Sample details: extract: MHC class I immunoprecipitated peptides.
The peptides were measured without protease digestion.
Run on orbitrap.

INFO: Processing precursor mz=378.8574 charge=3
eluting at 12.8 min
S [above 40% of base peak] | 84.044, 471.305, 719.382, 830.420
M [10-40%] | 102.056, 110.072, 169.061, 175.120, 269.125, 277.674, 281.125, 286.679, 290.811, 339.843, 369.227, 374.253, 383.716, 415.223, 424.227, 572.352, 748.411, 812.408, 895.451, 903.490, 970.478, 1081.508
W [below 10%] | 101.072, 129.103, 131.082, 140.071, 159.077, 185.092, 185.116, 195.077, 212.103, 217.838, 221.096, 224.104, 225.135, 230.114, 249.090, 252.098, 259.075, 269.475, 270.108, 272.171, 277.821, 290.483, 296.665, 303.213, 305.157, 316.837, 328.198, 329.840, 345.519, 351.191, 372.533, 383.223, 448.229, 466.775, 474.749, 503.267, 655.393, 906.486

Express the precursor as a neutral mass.
The m/z less the proton mass (1.00728), all multiplied by 3, is 1133.550 Da.

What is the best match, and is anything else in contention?
EGTQM(ox)TPAKR - near certain, 99%

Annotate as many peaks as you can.
imm. E-H2O at 84.044, imm. Q at 101.072, a1 at 102.056, a2 at 159.077, b2-H2O at 169.061, y1 at 175.120, internal TQ-H2O at 212.103, internal M(ox)T-CO at 221.096, internal TQ at 230.114, internal M(ox)T at 249.090, b3-H2O at 270.108, y5-H2O^2 at 277.674, y5^2 at 286.679, y2 at 303.213, y8^3 at 316.837, y6-H2O^2 at 351.191, y3 at 374.253, y7-H2O^2 at 415.223, y7^2 at 424.227, y4 at 471.305, y8^2 at 474.749, y9^2 at 503.267, y5 at 572.352, y6-CH4SO at 655.393, y6 at 719.382, y7-NH3 at 830.420